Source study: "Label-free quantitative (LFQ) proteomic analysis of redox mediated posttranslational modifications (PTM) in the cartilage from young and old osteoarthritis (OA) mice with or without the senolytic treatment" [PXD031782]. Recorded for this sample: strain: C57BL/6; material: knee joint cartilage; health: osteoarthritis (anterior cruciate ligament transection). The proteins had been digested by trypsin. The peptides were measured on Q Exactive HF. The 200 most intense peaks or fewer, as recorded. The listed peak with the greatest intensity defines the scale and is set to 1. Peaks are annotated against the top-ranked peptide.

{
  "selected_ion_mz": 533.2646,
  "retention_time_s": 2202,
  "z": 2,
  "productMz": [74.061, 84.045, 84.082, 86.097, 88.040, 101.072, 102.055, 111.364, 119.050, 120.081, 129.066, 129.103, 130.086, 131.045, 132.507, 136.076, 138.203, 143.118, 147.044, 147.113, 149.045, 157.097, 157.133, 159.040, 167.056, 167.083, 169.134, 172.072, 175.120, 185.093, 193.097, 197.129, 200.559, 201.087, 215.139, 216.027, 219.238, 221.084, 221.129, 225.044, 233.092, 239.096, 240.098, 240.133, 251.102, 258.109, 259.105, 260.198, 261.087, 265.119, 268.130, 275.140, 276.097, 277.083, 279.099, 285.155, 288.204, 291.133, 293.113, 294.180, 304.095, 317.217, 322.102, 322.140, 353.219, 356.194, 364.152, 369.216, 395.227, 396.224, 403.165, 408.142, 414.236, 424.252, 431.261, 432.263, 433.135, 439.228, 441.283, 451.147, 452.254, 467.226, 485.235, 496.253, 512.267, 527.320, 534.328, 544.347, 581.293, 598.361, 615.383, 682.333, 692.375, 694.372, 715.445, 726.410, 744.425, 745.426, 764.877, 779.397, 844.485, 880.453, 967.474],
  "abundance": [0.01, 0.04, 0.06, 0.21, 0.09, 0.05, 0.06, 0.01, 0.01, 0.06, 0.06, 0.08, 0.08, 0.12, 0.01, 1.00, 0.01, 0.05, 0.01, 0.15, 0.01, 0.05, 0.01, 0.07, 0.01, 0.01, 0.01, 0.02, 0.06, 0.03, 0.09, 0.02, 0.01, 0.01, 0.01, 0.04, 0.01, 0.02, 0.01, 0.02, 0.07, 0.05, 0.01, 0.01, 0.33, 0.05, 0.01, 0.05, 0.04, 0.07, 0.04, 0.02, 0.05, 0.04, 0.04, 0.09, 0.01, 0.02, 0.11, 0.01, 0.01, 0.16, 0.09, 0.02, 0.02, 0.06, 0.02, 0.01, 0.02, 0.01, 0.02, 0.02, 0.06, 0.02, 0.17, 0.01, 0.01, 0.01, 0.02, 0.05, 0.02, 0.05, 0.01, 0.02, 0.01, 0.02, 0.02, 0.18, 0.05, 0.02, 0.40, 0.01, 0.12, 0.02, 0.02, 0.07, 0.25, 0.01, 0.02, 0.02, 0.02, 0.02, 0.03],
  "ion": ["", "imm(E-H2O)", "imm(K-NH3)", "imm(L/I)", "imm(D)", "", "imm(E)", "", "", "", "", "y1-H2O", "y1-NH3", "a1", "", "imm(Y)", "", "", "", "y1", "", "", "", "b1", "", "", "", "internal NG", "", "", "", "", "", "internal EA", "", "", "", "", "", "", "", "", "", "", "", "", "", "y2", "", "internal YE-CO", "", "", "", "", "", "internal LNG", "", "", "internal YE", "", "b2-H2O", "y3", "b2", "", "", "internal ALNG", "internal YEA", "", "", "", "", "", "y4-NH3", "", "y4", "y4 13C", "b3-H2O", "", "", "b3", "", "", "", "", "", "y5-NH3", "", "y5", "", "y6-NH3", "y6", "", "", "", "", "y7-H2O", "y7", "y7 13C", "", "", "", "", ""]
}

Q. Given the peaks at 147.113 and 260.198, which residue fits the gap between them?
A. Between the peaks lies a gap of 113.085, matching leucine or isoleucine (L/I), for which the residue mass is 113.084.

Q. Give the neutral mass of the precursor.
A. Neutral mass: 1064.515 Da; formula: (m/z − 1.00728) × 2.

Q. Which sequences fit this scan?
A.
- [Carbamyl]-DYEALNGLK (prob. 90%)

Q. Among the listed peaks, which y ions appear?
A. y1, y2, y3, y4, y5, y6 and y7.

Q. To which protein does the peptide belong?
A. Chitinase-like protein 3 (Chil3, O35744), residues 76 to 84 (not unique: other genes encoding it, 1).